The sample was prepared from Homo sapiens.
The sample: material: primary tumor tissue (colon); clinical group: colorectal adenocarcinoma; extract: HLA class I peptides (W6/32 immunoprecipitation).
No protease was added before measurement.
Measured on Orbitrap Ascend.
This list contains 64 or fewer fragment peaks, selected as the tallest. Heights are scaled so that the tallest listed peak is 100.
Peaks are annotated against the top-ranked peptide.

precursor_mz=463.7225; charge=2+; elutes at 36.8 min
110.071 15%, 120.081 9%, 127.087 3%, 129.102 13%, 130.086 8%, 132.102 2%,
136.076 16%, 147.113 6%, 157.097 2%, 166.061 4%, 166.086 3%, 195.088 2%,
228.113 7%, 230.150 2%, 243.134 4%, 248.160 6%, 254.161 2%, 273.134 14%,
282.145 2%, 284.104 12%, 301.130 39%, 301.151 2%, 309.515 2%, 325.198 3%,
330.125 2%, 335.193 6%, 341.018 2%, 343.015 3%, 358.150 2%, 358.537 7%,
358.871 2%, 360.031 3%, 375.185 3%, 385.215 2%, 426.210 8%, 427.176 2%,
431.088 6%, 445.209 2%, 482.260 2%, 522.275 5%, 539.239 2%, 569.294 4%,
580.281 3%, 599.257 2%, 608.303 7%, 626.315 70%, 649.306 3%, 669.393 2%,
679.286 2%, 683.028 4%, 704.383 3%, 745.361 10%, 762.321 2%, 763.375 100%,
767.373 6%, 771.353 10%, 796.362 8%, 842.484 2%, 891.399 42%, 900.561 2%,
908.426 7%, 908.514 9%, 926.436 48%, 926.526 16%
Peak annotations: y1 147.11 | y2 248.16 | y3 335.19 | y4 482.26 | y5 569.29 | y6 626.32 | y7 763.38 | b2 301.13 | b3 358.15 | b6 679.29 | y1-H2O 129.10 | y1-NH3 130.09 | y2-H2O 230.15 | y6-H2O 608.30 | y7-H2O 745.36 | b4-H2O 427.18 | b7-H2O 762.32 | a2 273.13 | precursor 926.44 | internal HG 195.09 | imm H 110.07 | imm F 120.08 | imm Y 136.08
Proposed peptide: YHGSFSTK, probability 99%
Modifications: none; Molecular formula: C42H59N11O13; Calculated mass: 925.4294 Da; Precursor error: +1.1 ppm; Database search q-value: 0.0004; Taxon: Homo sapiens; Observed mass: 925.430 Da; Residues whose order the peaks leave open: none